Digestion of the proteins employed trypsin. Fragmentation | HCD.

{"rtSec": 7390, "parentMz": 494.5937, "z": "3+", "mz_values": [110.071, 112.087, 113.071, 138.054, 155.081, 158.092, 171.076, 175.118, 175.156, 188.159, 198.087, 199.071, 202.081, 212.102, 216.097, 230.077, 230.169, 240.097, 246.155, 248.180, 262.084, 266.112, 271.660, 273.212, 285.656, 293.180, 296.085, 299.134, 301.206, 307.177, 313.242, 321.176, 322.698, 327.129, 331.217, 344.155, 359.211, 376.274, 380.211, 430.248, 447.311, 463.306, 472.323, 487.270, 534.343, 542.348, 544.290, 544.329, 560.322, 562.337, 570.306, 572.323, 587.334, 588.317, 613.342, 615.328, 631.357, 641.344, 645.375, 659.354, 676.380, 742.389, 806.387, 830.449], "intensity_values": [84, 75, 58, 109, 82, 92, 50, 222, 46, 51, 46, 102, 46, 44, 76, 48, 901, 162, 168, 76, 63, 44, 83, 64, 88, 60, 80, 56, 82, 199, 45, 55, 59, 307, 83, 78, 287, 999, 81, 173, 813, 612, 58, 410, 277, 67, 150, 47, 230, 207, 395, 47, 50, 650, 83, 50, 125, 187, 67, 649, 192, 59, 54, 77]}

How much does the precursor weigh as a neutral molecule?
With 1.00728 as the proton mass, (m/z − 1.00728) × 3 = 1480.759 Da.

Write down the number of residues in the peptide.
Peptide length = 10 residues.

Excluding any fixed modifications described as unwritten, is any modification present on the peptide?
Yes, list a TMT 6/10/11-plex tag on the N-terminus, oxidation on M6 and a TMT 6/10/11-plex tag on K10.

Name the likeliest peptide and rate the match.
  [TMT6plex]-EAGTAM[Oxidation]NDAK[TMT6plex] (confidence 0.99)

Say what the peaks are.
internal-ND-CO = 202.081, internal-ND = 230.077, cleaved tag = 230.169, internal-M[Oxidation]N = 262.084, a1 = 331.217, b1 = 359.211, y1 = 376.274, b2 = 430.248, y2 = 447.311, b3 = 487.270, y3-H2O = 544.329, a4 = 560.322, y3 = 562.337, b4-H2O = 570.306, b4 = 588.317, a5 = 631.357, b5-H2O = 641.344, b5 = 659.354, y4 = 676.380, b6-CH4SO = 742.389, b6 = 806.387, y6-CH4SO = 830.449

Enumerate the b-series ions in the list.
b1, b2, b3, b4, b5 and b6.